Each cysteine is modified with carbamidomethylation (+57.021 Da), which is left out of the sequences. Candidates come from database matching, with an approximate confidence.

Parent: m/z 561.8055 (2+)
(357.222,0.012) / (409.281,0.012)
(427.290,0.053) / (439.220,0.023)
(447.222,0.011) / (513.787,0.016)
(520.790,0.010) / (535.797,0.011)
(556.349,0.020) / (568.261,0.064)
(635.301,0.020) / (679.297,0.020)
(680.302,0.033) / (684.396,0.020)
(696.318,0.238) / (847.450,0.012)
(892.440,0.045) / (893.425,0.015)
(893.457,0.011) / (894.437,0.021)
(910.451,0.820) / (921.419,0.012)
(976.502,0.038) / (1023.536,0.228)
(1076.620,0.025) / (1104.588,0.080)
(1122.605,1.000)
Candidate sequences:
* VIK[+86.0368]QEYEK (fairly confident, 90%)
Calculated mass: 1121.5968 Da
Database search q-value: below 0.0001
Precursor neutral mass: 1121.596 Da
Stretches of unproven order: none
Ion assignments: b3-H2O at 409.281, b3 at 427.290, y3 at 439.220, y6-NH3++ at 447.222, y4 at 568.261, K[+86.0368]QEY internal at 635.301, y5-NH3 at 679.297, b5 at 684.396, y5 at 696.318, b6 at 847.450, y6-H2O at 892.440, y6-NH3 at 893.425, y6 at 910.451, b7 at 976.502, y7 at 1023.536, precursor at 1122.605

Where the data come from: This one is from Mus musculus. Sample conditions: material: kidney. Digestion: trypsin. Measured on timsTOF Pro. These are deconvoluted peaks, so an ion of higher charge, the precursor included, can appear at its 1+ m/z.